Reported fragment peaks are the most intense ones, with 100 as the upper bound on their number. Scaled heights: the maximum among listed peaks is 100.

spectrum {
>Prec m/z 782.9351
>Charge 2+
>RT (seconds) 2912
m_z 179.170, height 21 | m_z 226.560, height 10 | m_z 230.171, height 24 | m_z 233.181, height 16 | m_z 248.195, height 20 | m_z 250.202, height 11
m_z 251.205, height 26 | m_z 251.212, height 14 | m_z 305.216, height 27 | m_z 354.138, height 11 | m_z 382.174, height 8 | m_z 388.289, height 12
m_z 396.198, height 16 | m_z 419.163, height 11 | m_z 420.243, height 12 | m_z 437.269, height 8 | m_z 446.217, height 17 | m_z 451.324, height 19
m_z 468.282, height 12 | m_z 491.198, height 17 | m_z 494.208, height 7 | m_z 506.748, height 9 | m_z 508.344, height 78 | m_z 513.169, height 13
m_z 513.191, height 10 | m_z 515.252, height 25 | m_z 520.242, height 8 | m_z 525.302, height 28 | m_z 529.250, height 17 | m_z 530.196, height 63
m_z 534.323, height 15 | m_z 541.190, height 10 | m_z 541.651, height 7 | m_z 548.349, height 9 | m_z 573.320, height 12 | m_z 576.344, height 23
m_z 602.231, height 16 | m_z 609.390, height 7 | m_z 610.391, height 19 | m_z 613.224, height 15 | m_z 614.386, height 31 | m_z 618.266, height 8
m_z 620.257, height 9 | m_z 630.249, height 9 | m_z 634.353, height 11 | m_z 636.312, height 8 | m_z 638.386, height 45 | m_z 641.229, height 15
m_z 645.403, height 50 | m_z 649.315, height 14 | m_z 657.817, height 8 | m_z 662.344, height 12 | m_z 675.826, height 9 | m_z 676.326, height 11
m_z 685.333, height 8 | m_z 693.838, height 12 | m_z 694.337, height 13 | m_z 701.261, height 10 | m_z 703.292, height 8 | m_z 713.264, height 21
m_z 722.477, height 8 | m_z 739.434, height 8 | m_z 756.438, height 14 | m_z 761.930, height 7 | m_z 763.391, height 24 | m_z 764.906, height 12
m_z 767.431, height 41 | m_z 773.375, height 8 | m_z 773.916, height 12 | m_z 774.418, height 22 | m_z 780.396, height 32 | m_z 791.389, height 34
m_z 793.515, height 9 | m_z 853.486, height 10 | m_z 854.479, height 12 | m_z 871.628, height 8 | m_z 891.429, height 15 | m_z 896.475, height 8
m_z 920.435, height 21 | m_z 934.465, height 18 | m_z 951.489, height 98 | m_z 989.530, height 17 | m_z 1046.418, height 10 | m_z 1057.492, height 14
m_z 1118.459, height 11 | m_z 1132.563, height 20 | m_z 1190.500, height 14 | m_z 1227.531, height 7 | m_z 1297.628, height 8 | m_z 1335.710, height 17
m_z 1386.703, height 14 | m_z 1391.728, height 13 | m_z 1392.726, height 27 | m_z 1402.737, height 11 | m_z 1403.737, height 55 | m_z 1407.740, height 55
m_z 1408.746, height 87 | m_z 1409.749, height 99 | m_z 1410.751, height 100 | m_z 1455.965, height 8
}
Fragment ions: whole tag = 305.216, b1 = 420.243, y1 = 451.324, a2 = 548.349, y6 2+ = 573.320, b2 = 576.344, y2 = 614.386, a3 = 645.403, precursor-NH3 2+ = 774.418, b5-NH3 = 934.465, b5 = 951.489, y5 = 989.530
Proposed peptide: [TMTpro]-DRPYDYK[TMTpro] (80%)

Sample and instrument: Organism: Mus musculus. Conditions of this sample: run type: fraction series; material: hippocampus; fraction: 40. The peptides result from digestion with trypsin. Fragmentation: HCD; instrument: Orbitrap Exploris 480.